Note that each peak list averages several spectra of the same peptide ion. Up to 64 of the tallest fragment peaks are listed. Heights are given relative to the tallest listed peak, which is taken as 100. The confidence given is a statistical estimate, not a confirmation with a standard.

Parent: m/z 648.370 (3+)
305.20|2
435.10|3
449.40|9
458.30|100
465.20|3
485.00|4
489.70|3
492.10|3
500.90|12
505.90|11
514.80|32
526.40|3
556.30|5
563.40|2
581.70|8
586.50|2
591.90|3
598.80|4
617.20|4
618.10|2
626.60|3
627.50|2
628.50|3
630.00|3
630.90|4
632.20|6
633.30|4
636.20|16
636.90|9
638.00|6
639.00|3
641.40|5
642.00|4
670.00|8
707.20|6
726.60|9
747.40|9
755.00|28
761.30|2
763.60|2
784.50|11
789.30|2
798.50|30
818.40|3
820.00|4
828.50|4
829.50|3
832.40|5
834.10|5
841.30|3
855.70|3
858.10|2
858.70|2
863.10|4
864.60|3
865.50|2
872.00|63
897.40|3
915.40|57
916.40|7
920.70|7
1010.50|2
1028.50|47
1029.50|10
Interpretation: LSFSGLRAPVPASELLASK (0.99)
Modifications: none; Theoretical neutral mass: 1942.0888 Da; Backbone bonds with an ion: 11 of 18; Protein's organism: Rattus norvegicus
Peaks accounted for: 305.20 = y3 +ASK, 747.40 = y7, 818.40 = y8 +A, 458.30 = y9++ +P, 556.30 = y11++ +PV, 591.90 = y12++ +A, 670.00 = y13++ +R, 726.60 = y14++ +L, 798.50 = y16++ +SG, 872.00 = y17++ +F, 435.10 = b4, 492.10 = b5 +G, 761.30 = b7 +LR, 832.40 = b8 +A, 1028.50 = b10 +PV, 514.80 = b10++, 563.40 = b11++ +P, 598.80 = b12++ +A, 820.00 = b16++, 449.40 = y9-H2O++, 505.90 = b10-H2O++, 915.40 = y9 or y18++, 1029.50 = b10 13C

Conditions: The material is from Rattus norvegicus. Fragmentation type: CID. Expect fragment mass errors of up to 0.5 m/z.